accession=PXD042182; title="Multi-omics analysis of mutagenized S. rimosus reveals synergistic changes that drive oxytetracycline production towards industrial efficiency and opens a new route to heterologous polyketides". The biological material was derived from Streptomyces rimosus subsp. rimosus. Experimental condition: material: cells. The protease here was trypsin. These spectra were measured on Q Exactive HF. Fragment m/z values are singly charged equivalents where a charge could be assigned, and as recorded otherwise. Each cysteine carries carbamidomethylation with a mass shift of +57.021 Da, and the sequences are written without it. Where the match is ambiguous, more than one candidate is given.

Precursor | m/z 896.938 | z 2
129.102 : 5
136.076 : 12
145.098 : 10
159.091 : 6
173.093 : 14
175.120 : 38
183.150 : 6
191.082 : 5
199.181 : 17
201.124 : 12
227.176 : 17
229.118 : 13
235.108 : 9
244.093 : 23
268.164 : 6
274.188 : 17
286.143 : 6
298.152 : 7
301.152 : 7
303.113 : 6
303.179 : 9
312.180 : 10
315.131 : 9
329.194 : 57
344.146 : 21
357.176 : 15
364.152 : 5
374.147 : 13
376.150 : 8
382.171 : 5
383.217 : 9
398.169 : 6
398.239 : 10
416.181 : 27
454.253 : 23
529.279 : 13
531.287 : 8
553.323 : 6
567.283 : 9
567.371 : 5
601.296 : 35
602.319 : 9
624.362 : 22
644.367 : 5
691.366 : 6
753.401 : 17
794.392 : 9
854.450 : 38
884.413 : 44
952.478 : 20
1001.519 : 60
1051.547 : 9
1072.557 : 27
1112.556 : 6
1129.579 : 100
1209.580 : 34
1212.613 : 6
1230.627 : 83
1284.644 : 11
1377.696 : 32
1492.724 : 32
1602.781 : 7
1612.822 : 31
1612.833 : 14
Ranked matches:
1) AGIDLNPLDPADPDDVR, fairly confident, 90%
Chemical formula: C76H121N21O29; Calculated mass: 1791.8639 Da; Share of listed intensity explained: 16%; Bond coverage: 6 of 16; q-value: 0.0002; Taxon: Streptomyces rimosus; Stretches of unproven order: A1-D4, L5-N6, P7-D9, P10-D12, P13-D15
Peak assignments: 175.120 y1, 274.188 y2, 357.176 b4, 567.283 b6-NH3, 601.296 y5, 884.413 y8, 1209.580 y11